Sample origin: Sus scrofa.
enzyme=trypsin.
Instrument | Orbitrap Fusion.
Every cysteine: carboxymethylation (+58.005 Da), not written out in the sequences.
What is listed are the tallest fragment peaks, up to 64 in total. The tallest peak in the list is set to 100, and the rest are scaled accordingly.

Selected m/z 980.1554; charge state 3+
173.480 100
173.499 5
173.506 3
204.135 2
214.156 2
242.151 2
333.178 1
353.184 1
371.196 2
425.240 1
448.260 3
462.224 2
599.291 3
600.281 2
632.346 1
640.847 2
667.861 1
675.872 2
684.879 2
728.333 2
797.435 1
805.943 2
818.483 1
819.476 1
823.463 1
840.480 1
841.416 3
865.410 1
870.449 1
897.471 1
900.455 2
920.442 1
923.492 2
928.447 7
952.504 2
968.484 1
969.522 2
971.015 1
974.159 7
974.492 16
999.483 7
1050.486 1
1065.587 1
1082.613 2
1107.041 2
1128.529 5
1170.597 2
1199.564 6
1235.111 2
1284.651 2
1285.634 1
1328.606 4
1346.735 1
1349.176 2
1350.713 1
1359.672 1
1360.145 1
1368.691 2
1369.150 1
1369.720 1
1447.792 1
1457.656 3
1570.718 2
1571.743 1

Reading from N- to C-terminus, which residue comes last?
Lysine, symbol K.

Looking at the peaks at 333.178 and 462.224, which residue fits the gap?
The peaks are 129.046 apart, matching glutamate (E) with residue mass 129.043.

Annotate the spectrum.
y(2) 204.135
a(2) 214.156
b(2) 242.151
y(3) 333.178
b(3)-H2O 353.184
b(3) 371.196
y(4) 462.224
y(5) 599.291
y(11)^2+ 600.281
b(11)-NH3^2+ 640.847
b(12)-H2O^2+ 675.872
b(12)^2+ 684.879
y(6) 728.333
b(14)-NH3^2+ 797.435
b(14)^2+ 805.943
b(7)-NH3 823.463
b(7) 840.480
y(7) 841.416
b(15)^2+ 870.449
b(16)-NH3^2+ 897.471
y(17)-NH3^2+ 920.442
y(8) 928.447
b(8)-NH3 952.504
b(8) 969.522
parent-H2O^3+ 974.159
parent-NH3^3+ 974.492
y(9) 999.483
b(9)-NH3 1065.587
b(9) 1082.613
y(10) 1128.529
b(21)^2+ 1170.597
y(11) 1199.564
y(22)^2+ 1235.111
y(23)^2+ 1284.651
y(12) 1328.606
y(24)^2+ 1349.176
b(12)-H2O 1350.713
b(24)-NH3^2+ 1359.672
y(13) 1457.656
y(14) 1570.718

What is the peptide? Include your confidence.
1) QLEVEKLELQSALEEAEASLEHEEGK | 0.99

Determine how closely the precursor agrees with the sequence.
The expected m/z is 980.1558, making the error -0.4 ppm.

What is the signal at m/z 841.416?
m/z 841.416 is y(7): the last 7 residues (LEHEEGK), charge 1+.